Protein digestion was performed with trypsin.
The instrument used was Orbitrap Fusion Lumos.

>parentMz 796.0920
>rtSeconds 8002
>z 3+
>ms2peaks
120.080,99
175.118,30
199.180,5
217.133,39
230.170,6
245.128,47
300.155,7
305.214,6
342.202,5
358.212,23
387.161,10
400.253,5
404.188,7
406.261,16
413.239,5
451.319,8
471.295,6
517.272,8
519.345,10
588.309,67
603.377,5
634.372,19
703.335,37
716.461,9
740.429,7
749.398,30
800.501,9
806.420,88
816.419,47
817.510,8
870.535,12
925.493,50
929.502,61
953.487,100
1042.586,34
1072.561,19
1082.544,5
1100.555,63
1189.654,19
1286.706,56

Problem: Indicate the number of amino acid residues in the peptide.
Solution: Number of residues: 18.

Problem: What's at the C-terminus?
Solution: Arginine, i.e. R.

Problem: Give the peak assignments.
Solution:
- y(1), 175.118
- y(3), 404.188
- y(4), 517.272
- y(5), 588.309
- y(6), 703.335
- y(7), 816.419
- y(8), 929.502
- y(9), 1042.586
- y(10), 1189.654
- y(11), 1286.706
- b(1), 406.261
- b(2), 519.345
- b(3), 634.372
- b(4), 749.398
- b(5), 806.420
- b(6), 953.487
- b(7), 1100.555
- y(3)-NH3, 387.161
- b(7)-H2O, 1082.544
- a(6), 925.493
- a(7), 1072.561
- int. FP-CO, 217.133
- int. FP, 245.128
- int. LDA, 300.155
- int. ILD, 342.202
- int. PFI, 358.212
- int. ILDA, 413.239
- int. PFII, 471.295
- imm F, 120.080
- intact tag, 305.214

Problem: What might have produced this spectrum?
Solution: (+304.21)-TLDDGFFPFIILDAINDR
Certainty: very high, 99%

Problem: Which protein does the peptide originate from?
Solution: YLP motif-containing protein 1 (Ylpm1, Q9R0I7), residues 1160 to 1177.

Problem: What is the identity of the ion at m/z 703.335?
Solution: m/z 703.335 represents y(6), namely the last 6 residues (DAINDR), charge 1+.

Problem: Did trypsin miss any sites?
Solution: Missed cleavages: none.